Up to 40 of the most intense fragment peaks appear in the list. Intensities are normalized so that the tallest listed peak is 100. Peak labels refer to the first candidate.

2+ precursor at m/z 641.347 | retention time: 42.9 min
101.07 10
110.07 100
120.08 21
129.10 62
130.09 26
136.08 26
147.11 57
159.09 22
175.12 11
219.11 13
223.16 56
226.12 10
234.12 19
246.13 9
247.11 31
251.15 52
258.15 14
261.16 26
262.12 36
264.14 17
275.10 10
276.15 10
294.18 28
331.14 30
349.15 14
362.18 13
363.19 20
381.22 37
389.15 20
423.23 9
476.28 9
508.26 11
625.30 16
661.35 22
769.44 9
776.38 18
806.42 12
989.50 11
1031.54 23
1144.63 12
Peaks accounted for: 110.07 (Imm-H) | 129.10 (y1-H2O) | 147.11 (y1) | 223.16 (a2) | 251.15 (b2) | 130.09 (y1-NH3) | 1031.54 (y9) | 661.35 (y6) | 363.19 (y3) | 258.15 (y2-H2O) | 362.18 (b3-H2O) | 1144.63 (y10) | 806.42 (b7) | 508.26 (b4) | 276.15 (y2) | 101.07 (Imm-Q) | 476.28 (y4)
Assignment: HLEQIGQLSEK
Conf.: 0.99
PTMs: none | Elemental formula: C55H92N16O19 | Calculated monoisotopic mass: 1280.6725 Da | Matched intensity: 54% | Cleavages seen: 8 of 10 | Protein: Proteasome regulatory particle lid subunit (RPN7, A0A1D8PTV0) | Taxon: Candida albicans | Precursor neutral mass: 1280.679 Da

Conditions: Species: Candida albicans. Sample details: material: isolated mitochondria; extract: FASP trypsin digest. Digestion enzyme: trypsin. Note that the data were acquired on LTQ Orbitrap Elite with HCD fragmentation.